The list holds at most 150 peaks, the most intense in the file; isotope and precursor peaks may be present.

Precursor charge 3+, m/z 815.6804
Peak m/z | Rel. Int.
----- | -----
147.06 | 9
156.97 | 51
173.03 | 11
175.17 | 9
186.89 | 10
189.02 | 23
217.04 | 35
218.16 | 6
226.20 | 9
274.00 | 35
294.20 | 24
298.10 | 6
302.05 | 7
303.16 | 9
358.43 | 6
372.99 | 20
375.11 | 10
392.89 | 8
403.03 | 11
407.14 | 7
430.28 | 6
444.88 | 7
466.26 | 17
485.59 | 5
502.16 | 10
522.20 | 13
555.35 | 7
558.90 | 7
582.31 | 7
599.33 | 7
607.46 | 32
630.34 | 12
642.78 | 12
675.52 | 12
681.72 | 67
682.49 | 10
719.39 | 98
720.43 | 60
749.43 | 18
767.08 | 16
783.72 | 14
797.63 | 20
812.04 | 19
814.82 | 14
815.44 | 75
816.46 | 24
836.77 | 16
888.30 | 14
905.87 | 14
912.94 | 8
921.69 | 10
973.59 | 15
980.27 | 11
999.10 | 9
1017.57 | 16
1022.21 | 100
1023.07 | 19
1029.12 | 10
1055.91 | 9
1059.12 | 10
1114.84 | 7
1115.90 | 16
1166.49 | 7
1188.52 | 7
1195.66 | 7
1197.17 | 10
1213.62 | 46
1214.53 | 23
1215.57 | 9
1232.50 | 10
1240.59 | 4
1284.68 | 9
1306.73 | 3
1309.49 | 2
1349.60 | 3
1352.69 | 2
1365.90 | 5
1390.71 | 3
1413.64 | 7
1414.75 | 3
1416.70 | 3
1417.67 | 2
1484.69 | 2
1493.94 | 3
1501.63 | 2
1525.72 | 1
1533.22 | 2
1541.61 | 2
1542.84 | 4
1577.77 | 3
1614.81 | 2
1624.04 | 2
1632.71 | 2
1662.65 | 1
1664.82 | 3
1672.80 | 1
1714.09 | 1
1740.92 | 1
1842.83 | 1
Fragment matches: 156.97 (y1-H2O), 175.17 (y1), 189.02 (a2), 217.04 (b2), 274.00 (b3), 303.16 (y2), 375.11 (a4), 403.03 (b4), 444.88 (y7 2+), 466.26 (y3), 558.90 (y9 2+), 607.46 (y10 2+), 642.78 (y11 2+), 681.72 (y19 3+), 888.30 (y7), 912.94 (b19-H2O 2+ or y17-H2O 2+), 921.69 (b19 2+ or y17 2+), 973.59 (y18 2+), 1017.57 (y8), 1022.21 (y19 2+), 1195.66 (y10-H2O), 1213.62 (y10), 1214.53 (y10 isotope), 1232.50 (b13), 1284.68 (y11), 1413.64 (y12), 1414.75 (y12 isotope), 1484.69 (y13), 1541.61 (y14), 1614.81 (b17)
Likeliest peptide: SEGEPCGDEGAEAPVEGDIHYQR
ID confidence: secure, 99%
Other contenders: none found
Matched intensity: 44%; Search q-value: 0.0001; From protein: Vesicular inhibitory amino acid transporter (Slc32a1, O35633); Location: 65-87; Protein's organism: Mus musculus

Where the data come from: Species sampled: Mus musculus. The study seeks binding partners of the synaptic protein CTNND2 (delta-catenin) in developing synapses. Synaptic membrane fractions from postnatal day 15 mouse brains were immunoprecipitated with an anti-CTNND2 antibody or control rabbit IgG, and the bound proteins were identified by LC-MS/MS. Sample details: strain: Swiss; material: brain synaptic membrane fraction; time: postnatal day 15. For digestion, trypsin was used. Which instrument and fragmentation? Orbitrap Fusion and HCD. Fragment masses are of low resolution, good to about 0.5 m/z.